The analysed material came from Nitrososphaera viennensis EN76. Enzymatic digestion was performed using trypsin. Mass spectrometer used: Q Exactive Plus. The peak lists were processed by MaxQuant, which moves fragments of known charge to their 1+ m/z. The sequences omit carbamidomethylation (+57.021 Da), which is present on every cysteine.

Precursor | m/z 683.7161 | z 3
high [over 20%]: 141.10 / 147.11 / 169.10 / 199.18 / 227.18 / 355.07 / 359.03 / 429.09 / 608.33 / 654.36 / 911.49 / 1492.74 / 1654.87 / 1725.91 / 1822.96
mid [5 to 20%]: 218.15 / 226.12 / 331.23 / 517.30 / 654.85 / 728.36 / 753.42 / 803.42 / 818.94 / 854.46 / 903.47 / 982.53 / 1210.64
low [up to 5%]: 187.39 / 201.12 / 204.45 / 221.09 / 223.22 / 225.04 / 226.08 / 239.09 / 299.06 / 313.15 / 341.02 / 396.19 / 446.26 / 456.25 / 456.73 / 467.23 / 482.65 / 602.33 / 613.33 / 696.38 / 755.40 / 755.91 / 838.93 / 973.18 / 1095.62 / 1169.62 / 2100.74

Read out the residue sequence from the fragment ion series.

Precursor m/z = 683.7161, charge = 3+, neutral mass = 2048.126 Da.

y series, read from the C-terminus, starting from water plus a proton (19.018):
y1 147.11: +128.09 = K
y2 218.15: +71.04 = A
y3 331.23: +113.08 = L/I
y4 446.26: +115.03 = D
y5 517.30: +71.04 = A
y6 654.36: +137.06 = H
y7 753.42: +99.06 = V
y8 854.46: +101.04 = T
y9 911.49: +57.03 = G
y10 982.53: +71.04 = A
y11 1095.62: +113.09 = L/I
y12 1210.64: +115.02 = D
y(n) 1654.87: +444.23 = a stretch that the mass alone does not identify
y(n) 1725.91: +71.04 = A
y(n) 1822.96: +97.05 = P
Gap between the last y ion and the whole peptide (MH+): 226.17 = a mass that would fit L/I + L/I

Combined: [226.17 Da]PA[444.23 Da]DLAGTVHADLAK. These steps give only the mass of each gap. Any L could be I.

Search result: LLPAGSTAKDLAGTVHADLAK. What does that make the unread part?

LL weighs 226.168, for the gap of 226.17.
GSTAK weighs 444.233, for the gap of 444.23.
The whole peptide comes to 2048.127 Da, against 2048.126 measured.

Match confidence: secure, 99%
Identified fragments:
147.11,y1
218.15,y2
331.23,y3
446.26,y4
517.30,y5
654.36,y6
753.42,y7
854.46,y8
911.49,y9
456.25,y9 2+
982.53,y10
1095.62,y11
1210.64,y12
755.91,y15 2+
1654.87,y17
1725.91,y18
1822.96,y19
227.18,b2
201.12,y2-NH3
696.38,y14-H2O 2+
818.94,y17-H2O 2+
903.47,y19-NH3 2+
199.18,a2
141.10,int PA-CO
169.10,int PA
226.12,int PAG
313.15,int PAGS